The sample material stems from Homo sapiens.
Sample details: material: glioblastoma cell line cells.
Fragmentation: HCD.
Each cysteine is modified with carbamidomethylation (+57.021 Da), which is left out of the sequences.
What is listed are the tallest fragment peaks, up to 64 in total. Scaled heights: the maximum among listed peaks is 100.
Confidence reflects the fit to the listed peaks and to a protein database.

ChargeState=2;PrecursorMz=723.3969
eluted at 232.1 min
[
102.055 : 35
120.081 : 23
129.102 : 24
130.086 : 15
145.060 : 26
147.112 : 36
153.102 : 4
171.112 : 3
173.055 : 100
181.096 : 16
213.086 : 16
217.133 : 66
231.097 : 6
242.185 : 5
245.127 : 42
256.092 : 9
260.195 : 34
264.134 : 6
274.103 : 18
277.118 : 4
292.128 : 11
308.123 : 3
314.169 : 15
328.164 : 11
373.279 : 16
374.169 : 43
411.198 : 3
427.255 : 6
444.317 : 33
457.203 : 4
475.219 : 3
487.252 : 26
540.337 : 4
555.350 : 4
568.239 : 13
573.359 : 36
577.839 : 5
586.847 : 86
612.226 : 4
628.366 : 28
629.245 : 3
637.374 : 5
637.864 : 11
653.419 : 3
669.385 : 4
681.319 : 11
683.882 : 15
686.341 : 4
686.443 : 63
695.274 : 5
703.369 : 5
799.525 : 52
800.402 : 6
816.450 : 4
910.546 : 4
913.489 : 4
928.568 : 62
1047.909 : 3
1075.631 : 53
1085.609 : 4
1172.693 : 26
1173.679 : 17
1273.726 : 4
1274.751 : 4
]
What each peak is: imm(E) (102.055); imm(F) (120.081); y1-H2O (129.102); y1-NH3 (130.086); a1 (145.060); y1 (147.112); b1 (173.055); int PF-CO (217.133); y2-H2O (242.185); int PF (245.127); b2-H2O (256.092); y2 (260.195); b2 (274.103); int FE (277.118); int IEA (314.169); y3 (373.279); int PFE (374.169); int LIEA (427.255); y4 (444.317); int TPFE (475.219); int PFEL (487.252); y5-H2O (555.350); y5 (573.359); y10-H2O++ (577.839); y10++ (586.847); y11-H2O++ (628.366); y11++ (637.374); y6 (686.443); y7 (799.525); y8 (928.568); y9 (1075.631); y10 (1172.693); y11 (1273.726)
Proposed peptides:
1. [Carbamyl]-ETPFELIEALLK | 0.99
Modifications: carbamylation on the N-terminus; Chemical formula: C67H108N14O21; Theoretical neutral mass: 1444.7813 Da; Explained intensity: 83%; Backbone bonds with an ion: 11 of 11; Order not fixed by the main ion series: none